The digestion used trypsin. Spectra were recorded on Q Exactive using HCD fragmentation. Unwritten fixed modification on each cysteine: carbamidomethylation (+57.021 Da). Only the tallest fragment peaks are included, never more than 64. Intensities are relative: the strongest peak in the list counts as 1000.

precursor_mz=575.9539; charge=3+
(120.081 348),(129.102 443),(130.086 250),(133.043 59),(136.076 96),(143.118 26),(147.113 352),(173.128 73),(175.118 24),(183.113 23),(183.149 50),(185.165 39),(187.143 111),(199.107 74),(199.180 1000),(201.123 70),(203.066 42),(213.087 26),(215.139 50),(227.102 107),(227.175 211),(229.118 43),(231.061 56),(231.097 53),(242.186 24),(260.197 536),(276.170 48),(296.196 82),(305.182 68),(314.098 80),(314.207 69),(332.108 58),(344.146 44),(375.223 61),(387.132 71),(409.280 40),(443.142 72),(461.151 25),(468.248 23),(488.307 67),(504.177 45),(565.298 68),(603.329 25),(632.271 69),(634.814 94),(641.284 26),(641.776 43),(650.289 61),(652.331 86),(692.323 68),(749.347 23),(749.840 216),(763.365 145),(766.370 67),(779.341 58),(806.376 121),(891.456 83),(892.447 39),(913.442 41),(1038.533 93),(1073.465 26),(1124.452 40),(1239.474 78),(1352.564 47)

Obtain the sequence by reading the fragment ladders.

Given a precursor m/z of 575.9539 and a charge of 3+, the neutral mass equals 1724.840 Da.

y series, read from the C-terminus, starting from water plus a proton (19.018):
y1 147.113: +128.095 = K
y3 305.182: +158.069 = a gap that may be A + S, or G + T (this step gives no order)
y4 468.248: +163.066 = Y
y5 565.298: +97.050 = P
y6 652.331: +87.033 = S
y7 766.370: +114.039 = N
y8 913.442: +147.072 = F
y9 1073.465: +160.023 = C(+57.02)
End of the y ladder to MH+: 652.38 = an open gap

Stepping through the b ions from the N-terminus, beginning from a proton (1.007):
b2 227.175: +226.168 = a mass that would fit L/I + L/I
b3 314.207: +87.032 = S

Across the two ladders, b 314.207 to the complement of y 1073.465: 339.18 = an open gap

So far the sequence reads [226.168 Da]S[339.18 Da]CFNSPY[158.069 Da]K, with masses in place of the unread parts.

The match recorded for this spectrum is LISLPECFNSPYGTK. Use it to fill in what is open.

Gap 226.168 -> LI (226.168)
Gap 339.18 -> LPE (339.179)
Gap 158.069 -> GT (158.069)
Total: 1724.844 Da calculated, 1724.840 Da from the precursor.

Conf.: 99%
Peak assignments: 147.113 -> y_1 +K | 305.182 -> y_3 +GT | 468.248 -> y_4 +Y | 565.298 -> y_5 +P | 652.331 -> y_6 +S | 766.370 -> y_7 +N | 913.442 -> y_8 +F | 1073.465 -> y_9 +C | 650.289 -> y_11++ +PE | 227.175 -> b_2 +LI | 314.207 -> b_3 +S | 129.102 -> y_1-H2O | 130.086 -> y_1-NH3 | 749.347 -> y_7-NH3 | 641.284 -> y_11-H2O++ | 641.776 -> y_11-NH3++ | 296.196 -> b_3-H2O | 409.280 -> b_4-H2O | 199.180 -> a_2 | 173.128 -> int. IS-CO | 183.113 -> int. IS-H2O | 199.107 -> int. PE-CO | 201.123 -> int. IS | 227.102 -> int. PE | 387.132 -> int. PEC | 120.081 -> imm(F) | 133.043 -> imm(C(cam)) | 136.076 -> imm(Y)